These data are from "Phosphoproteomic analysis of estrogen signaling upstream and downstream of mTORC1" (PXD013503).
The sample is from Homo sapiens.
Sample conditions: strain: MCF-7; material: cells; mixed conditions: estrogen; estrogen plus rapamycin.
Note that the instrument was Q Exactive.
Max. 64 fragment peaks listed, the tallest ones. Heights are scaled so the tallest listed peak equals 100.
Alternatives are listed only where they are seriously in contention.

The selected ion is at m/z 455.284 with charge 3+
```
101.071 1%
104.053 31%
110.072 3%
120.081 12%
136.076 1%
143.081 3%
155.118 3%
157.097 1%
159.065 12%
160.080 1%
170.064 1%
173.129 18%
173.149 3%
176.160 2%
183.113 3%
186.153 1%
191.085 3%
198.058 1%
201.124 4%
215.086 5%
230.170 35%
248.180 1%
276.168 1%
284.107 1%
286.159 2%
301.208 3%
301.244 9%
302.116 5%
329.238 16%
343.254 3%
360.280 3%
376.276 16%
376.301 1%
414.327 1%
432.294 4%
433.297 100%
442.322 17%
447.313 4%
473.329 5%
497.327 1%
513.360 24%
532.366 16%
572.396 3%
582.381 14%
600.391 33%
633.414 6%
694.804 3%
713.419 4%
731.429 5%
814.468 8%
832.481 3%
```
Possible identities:
1. [+229.1629]-VIASMTVGK[+229.1629]	0.99
Molecular formula: C55[13C]8H112N12[15N]2O16S; Neutral mass: 1362.830 Da; Order not fixed by the main ion series: none
Peak assignments: 104.053 = imm M, 157.097 = VG internal, 173.129 = TV-CO internal, 183.113 = TV-H2O internal, 201.124 = TV internal, 230.170 = cleaved tag, 301.244 = a1, 329.238 = b1, 376.276 = y1, 414.327 = a2, 433.297 = y2, 442.322 = b2, 513.360 = b3, 532.366 = y3, 572.396 = a4, 582.381 = b4-H2O, 600.391 = b4, 633.414 = y4, 713.419 = b5-H2O, 731.429 = b5, 814.468 = b6-H2O, 832.481 = b6